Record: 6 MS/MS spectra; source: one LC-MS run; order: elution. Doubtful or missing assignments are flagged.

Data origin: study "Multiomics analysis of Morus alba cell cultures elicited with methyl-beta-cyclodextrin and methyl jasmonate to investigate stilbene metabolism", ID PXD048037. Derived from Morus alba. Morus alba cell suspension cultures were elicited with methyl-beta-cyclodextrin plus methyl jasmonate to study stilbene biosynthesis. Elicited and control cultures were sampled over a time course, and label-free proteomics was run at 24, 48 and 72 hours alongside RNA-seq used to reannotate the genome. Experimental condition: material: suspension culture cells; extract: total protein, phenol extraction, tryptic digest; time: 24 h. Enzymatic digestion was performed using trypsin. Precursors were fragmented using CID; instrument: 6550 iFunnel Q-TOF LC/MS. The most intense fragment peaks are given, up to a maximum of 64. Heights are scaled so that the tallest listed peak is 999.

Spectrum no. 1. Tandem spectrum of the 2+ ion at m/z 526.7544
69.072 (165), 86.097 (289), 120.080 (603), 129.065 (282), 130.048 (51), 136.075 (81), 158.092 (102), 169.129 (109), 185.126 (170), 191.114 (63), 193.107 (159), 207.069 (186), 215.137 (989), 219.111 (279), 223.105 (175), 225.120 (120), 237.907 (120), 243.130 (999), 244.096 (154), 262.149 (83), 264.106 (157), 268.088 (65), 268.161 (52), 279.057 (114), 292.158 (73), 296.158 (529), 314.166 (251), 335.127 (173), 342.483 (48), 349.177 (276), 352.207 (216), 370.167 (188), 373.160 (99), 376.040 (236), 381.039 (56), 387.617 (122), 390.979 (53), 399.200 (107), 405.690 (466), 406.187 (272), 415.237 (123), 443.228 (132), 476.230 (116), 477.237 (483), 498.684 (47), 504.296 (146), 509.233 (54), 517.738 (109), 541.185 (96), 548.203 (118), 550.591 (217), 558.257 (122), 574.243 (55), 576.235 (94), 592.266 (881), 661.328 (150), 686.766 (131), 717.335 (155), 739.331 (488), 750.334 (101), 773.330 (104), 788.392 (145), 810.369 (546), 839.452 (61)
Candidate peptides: unassigned
Precursor neutral mass: 1051.494 Da

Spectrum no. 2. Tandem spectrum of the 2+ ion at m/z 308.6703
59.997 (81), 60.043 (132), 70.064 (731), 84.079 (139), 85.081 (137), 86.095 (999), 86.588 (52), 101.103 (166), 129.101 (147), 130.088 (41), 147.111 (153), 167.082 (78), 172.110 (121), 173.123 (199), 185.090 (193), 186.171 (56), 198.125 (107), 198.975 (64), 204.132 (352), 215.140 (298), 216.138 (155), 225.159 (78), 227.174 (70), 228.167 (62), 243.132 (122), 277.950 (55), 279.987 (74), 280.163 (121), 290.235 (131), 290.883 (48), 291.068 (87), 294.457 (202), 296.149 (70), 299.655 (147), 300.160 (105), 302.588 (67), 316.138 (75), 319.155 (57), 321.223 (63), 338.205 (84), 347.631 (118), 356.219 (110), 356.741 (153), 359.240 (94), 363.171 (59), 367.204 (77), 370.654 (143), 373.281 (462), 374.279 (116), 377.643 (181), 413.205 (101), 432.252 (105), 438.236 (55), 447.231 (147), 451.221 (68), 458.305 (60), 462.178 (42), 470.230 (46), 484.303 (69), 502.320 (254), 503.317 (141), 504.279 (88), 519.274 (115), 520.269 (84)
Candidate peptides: unknown
Precursor neutral mass: 615.326 Da

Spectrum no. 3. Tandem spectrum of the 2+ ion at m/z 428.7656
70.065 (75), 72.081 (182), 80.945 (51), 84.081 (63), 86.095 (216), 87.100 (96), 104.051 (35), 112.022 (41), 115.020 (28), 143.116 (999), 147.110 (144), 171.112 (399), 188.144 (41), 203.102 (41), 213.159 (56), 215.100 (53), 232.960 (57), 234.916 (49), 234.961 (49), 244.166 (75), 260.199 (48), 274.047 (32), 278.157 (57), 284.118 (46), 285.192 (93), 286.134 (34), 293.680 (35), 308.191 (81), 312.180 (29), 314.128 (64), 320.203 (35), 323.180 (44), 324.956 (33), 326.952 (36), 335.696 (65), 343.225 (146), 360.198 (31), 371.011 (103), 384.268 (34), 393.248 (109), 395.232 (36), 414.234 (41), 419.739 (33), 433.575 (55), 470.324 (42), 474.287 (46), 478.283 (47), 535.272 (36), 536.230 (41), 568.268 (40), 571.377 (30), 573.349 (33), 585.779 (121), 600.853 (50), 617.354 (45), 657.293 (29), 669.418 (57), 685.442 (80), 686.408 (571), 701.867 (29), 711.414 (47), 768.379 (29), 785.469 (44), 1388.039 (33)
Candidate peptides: not identified
Precursor neutral mass: 855.517 Da

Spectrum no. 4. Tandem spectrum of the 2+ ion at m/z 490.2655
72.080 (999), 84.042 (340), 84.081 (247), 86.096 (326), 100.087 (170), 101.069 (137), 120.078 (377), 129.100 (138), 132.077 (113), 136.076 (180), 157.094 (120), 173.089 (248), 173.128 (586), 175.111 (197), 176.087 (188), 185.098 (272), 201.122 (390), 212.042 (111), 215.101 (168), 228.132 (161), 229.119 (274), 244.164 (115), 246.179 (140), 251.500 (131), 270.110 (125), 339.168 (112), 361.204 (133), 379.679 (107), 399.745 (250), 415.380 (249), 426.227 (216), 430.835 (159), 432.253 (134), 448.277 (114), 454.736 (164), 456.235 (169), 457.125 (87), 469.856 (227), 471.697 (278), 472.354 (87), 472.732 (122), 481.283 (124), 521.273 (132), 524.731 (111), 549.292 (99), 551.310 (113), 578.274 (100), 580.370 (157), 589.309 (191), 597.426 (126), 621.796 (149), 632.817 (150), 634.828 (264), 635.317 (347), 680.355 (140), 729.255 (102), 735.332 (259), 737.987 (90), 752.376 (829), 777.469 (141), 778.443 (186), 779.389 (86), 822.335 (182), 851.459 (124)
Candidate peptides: {"AGVYDIDVK": "70%"}
Precursor neutral mass: 978.516 Da
Peak assignments: imm V 72.080 | imm K-NH3 84.081 | imm L/I 86.096 | a2 101.069 | y1-H2O 129.100 | imm Y 136.076 | b3 228.132 | y2 246.179 | y3 361.204 | y7++ 426.227 | y8++ 454.736 | y5 589.309 | y6 752.376

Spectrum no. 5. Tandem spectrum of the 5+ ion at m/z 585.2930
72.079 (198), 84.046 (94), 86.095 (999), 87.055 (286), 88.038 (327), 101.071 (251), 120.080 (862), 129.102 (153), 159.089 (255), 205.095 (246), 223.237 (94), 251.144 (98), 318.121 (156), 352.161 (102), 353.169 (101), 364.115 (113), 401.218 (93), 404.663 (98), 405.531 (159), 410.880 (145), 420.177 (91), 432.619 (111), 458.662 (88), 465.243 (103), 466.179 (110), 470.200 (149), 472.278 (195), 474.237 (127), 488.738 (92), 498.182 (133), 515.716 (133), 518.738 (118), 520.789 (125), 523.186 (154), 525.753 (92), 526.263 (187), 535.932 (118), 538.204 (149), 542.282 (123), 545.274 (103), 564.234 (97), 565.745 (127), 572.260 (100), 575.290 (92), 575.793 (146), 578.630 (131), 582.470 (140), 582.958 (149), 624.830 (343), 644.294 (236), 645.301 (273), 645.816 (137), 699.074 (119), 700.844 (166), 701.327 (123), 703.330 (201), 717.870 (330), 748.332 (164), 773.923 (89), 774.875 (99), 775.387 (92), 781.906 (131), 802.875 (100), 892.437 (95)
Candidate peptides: not identified
Precursor neutral mass: 2921.429 Da

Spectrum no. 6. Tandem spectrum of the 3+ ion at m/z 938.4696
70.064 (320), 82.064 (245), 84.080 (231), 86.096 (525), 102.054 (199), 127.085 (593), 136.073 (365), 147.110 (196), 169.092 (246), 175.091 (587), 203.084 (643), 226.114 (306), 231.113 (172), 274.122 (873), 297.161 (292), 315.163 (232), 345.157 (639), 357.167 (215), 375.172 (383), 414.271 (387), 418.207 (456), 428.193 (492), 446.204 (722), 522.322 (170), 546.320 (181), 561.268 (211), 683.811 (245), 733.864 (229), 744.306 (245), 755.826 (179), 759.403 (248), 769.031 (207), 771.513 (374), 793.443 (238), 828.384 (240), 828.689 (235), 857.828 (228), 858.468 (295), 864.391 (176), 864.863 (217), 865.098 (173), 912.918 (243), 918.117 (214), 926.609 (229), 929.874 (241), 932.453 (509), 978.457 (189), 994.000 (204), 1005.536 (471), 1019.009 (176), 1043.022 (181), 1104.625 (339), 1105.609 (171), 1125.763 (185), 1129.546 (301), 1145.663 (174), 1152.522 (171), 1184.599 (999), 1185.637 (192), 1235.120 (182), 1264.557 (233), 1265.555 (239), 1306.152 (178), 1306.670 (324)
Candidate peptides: {"AMAATPADVKEFP(ox)NSYVFVVDMPGLK": "80%", "AMAATP(ox)ADVKEFPNSYVFVVDMPGLK": "10%"}
Positional isomers that this scan does not fully resolve.
Precursor neutral mass: 2812.387 Da
Peak assignments (best match): imm P 70.064 | imm K-NH3 84.080 | imm L/I 86.096 | imm E 102.054 | imm Y 136.073 | y1 147.110 | a2 175.091 | b2 203.084 | b3 274.122 | b4 345.157 | y4 414.271 | a5 418.207 | b5-H2O 428.193 | b5 446.204 | y7 759.403 | b9 828.384 | y8 858.468 | prec-H2O+++ 932.453 | b18++ 978.457 | y9 1005.536 | y18++ 1043.022 | y21++ 1184.599 | y22++ 1235.120 | y24++ 1306.152